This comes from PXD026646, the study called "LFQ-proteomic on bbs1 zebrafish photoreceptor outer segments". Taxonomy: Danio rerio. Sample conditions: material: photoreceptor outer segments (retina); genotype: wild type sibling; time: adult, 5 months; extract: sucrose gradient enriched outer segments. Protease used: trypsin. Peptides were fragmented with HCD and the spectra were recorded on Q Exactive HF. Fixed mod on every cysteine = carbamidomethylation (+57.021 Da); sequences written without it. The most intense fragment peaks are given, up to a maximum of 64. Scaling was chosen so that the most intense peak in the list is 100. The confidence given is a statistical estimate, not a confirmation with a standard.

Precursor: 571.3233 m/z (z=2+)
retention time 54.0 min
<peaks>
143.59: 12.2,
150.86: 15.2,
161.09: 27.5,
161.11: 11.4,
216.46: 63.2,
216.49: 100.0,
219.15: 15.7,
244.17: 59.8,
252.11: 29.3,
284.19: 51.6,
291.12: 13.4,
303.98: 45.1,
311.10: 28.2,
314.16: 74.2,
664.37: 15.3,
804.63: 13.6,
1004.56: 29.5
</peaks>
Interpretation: HNTVLVSFPK, probability 90%
Modified residues: none; Explained intensity: 22%; From protein: Solute carrier family 12 member 5b isoform X1 (slc12a5b, A0A8M3B534); Location: 772-781; Taxon: Danio rerio; Neutral mass: 1140.632 Da
Fragment assignments: y2 (244.17); y9 (1004.56); b2 (252.11); b6 (664.37)